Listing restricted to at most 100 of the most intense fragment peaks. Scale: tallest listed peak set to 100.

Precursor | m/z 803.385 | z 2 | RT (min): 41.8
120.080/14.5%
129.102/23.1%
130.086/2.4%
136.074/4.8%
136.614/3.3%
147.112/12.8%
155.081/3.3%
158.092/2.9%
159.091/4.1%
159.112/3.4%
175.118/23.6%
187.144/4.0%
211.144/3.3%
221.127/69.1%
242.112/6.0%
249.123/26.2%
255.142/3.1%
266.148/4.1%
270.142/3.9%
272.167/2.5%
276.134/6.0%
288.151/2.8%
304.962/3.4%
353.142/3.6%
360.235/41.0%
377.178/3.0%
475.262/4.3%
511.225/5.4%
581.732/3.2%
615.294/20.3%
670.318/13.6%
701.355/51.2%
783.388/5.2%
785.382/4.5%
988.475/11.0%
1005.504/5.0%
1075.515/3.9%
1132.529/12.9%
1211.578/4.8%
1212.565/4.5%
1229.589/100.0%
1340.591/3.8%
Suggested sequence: TFQPGSWTPEDGKR (very strong)
Modified residues: none
Monoisotopic mass: 1604.7583 Da
Share of listed intensity explained: 81%
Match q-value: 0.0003
Source protein: NADH dehydrogenase [ubiquinone] 1 alpha subcomplex assembly factor 2 (Ndufaf2, Q59J78)
Protein positions: 152-165
Organism: Mus musculus
Order taken from the database: T1-F2, W7-T8, P9-E10, G12-K13
Marked peaks: 120.080 = immonium F | 155.081 = int. PG | 158.092 = y1-17 | 159.091 = immonium W | 175.118 = y1 | 221.127 = a2 | 242.112 = int. PGS | 249.123 = b2 | 276.134 = int. FQ | 360.235 = y3 | 377.178 = b3 | 475.262 = y4 | 615.294 = y11^2 | 670.318 = y12-18^2 | 701.355 = y6 | 785.382 = y7-17 | 988.475 = y8 | 1075.515 = y9 | 1132.529 = y10 | 1211.578 = y11-18 | 1212.565 = y11-17 | 1229.589 = y11

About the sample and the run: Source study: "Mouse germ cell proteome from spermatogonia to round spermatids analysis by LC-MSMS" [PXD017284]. The sample was sourced from Mus musculus. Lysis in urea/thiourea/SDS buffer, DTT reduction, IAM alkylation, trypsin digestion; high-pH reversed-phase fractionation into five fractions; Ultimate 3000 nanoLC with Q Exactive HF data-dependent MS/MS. Sample details: material: male germ cells; fraction: fraction 2. Digestion was done with trypsin. Instrument used: Q Exactive HF. Fragmentation used: HCD.